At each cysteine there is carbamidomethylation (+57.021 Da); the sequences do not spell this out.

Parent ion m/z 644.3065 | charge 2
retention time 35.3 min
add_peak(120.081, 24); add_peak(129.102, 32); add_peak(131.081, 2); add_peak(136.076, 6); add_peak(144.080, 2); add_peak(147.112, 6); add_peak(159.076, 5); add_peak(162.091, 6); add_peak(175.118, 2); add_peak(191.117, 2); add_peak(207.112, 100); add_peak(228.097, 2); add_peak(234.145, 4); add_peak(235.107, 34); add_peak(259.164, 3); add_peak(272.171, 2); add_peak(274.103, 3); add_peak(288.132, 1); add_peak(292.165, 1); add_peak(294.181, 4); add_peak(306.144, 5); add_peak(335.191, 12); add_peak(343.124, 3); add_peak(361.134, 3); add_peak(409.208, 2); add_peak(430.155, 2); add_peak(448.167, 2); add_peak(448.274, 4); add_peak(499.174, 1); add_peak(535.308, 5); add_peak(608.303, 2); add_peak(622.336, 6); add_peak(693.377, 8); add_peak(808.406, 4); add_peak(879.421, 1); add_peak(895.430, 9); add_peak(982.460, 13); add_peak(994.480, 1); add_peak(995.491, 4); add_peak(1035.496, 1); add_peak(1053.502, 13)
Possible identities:
- SFASSDASSITSK 0.99
Monoisotopic mass: 1286.5990 Da | Error: -0.4 ppm | Explained intensity: 86% | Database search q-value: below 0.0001 | From protein: PPM-type phosphatase domain-containing protein (HMPREF9195_01702, A0AA87NLA9) | Observed mass: 1286.598 Da | Residues whose order the peaks leave open: S1-F2
Identified fragments: imm(F) 120.081, y1-H2O 129.102, internal AS-CO 131.081, y1 147.112, internal AS 159.076, a2 207.112, y2 234.145, b2 235.107, internal SDA 274.103, b3-H2O 288.132, b3 306.144, y3 335.191, internal ASSD 361.134, y4 448.274, y5 535.308, y6 622.336, y7 693.377, y8 808.406, y9 895.430, y10 982.460, y11-H2O 1035.496, y11 1053.502

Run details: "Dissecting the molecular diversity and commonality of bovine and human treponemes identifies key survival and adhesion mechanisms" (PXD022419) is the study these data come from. Sample details: material: cell pellet. Digestion enzyme: trypsin. Spectrometer: Q Exactive.